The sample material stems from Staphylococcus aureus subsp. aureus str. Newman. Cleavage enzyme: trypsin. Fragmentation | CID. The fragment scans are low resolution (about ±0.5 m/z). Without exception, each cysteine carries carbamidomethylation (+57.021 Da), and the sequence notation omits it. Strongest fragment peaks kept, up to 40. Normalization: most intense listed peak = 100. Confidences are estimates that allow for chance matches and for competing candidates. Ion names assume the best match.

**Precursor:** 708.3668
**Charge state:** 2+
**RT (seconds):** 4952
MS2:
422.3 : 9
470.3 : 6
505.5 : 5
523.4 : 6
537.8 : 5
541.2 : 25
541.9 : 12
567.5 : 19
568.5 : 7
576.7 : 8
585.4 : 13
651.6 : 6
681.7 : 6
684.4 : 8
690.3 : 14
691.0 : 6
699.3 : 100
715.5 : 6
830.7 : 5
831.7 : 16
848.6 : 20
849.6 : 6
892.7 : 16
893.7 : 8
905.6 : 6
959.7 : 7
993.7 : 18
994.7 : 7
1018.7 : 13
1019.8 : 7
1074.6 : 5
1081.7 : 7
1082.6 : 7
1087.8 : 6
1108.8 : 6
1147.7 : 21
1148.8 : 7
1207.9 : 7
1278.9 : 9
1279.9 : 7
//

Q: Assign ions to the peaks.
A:
470.3: y4
684.4: y6
959.7: y8
1087.8: y9
715.5: b6-NH3
567.5: b5-H2O or y5-H2O
585.4: y5 or b5
831.7: y7 or b7
699.3: p-H2O++

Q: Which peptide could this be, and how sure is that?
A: {"QSIQQFVDVESK(+8)": 0.99}

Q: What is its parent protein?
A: Dynamin N-terminal domain-containing protein (NWMN_1351, A0A0H3KGG7), residues 860 to 871.

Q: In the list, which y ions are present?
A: y4, y6, y8 and y9.

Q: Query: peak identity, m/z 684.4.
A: m/z 684.4: y6, the last 6 residues (VDVESK), charge 1+.